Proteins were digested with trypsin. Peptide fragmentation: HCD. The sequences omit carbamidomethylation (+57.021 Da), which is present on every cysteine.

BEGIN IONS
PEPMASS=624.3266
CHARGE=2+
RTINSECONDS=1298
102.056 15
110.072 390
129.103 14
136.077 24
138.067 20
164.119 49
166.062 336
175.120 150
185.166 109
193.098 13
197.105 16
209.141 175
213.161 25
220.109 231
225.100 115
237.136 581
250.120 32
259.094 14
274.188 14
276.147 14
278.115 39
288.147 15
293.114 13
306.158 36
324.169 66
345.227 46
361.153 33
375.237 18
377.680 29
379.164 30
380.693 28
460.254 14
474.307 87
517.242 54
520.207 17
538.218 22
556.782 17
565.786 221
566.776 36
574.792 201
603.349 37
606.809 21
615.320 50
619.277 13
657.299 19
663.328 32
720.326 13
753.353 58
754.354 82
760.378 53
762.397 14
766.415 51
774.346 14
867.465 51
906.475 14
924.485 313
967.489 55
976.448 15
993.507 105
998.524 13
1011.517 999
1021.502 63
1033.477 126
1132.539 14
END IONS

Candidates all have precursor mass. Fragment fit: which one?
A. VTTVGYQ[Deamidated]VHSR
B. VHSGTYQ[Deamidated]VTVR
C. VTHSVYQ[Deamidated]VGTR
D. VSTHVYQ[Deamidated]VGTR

B; VHSGTYQ[Deamidated]VTVR.

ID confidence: high
Peak annotations: y9 = 1011.517 | b2 = 237.136 | immonium H = 110.072 | y8 = 924.485 | y10-H2O++ = 565.786 | y10++ = 574.792 | a2 = 209.141 | y1 = 175.120 | HS internal = 225.100 | y9-H2O = 993.507 | y4 = 474.307 | b3 = 324.169 | y6 = 766.415 | y7 = 867.465 | p-H2O++ = 615.320 | y5 = 603.349 | b3-H2O = 306.158 | b7-NH3++ = 379.164 | immonium Y = 136.077 | y3 = 375.237 | HS-CO internal = 197.105 | b7 = 774.346 | y2 = 274.188 | y8-H2O = 906.475 | YQ[Deamidated] internal = 293.114